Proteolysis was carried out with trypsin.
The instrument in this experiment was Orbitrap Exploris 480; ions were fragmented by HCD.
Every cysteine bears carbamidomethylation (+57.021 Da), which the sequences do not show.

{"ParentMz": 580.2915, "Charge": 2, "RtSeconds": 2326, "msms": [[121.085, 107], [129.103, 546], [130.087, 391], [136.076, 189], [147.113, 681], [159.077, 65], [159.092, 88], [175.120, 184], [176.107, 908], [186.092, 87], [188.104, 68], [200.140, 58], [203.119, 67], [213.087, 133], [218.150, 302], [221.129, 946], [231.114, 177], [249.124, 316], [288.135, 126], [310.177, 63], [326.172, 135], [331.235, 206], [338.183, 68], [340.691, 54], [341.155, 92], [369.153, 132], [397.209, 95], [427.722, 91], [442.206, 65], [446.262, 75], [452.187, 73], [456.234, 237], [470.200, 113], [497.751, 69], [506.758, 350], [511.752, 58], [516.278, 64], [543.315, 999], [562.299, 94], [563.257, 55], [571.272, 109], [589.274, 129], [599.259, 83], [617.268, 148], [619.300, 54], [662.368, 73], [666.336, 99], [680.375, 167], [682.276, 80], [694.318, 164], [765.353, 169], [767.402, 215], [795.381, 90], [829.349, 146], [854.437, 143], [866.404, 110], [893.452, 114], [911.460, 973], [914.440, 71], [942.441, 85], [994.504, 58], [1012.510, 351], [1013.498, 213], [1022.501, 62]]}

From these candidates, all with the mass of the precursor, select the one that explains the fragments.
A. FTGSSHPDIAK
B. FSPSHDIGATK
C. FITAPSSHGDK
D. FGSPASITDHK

Choice A, FTGSSHPDIAK.

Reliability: 99%
Explained peaks:
- 147.113: y1
- 218.150: y2
- 331.235: y3
- 446.262: y4
- 543.315: y5
- 680.375: y6
- 340.691: y6^2
- 767.402: y7
- 854.437: y8
- 427.722: y8^2
- 911.460: y9
- 456.234: y9^2
- 1012.510: y10
- 506.758: y10^2
- 249.124: b2
- 617.268: b6
- 829.349: b8
- 942.441: b9
- 129.103: y1-H2O
- 130.087: y1-NH3
- 200.140: y2-H2O
- 662.368: y6-H2O
- 893.452: y9-H2O
- 994.504: y10-H2O
- 497.751: y10-H2O^2
- 231.114: b2-H2O
- 288.135: b3-H2O
- 599.259: b6-H2O
- 221.129: a2
- 589.274: a6
- 914.440: a9
- 159.077: TG internal
- 213.087: PD internal
- 326.172: PDI internal
- 369.153: GSSH internal
- 397.209: PDIA internal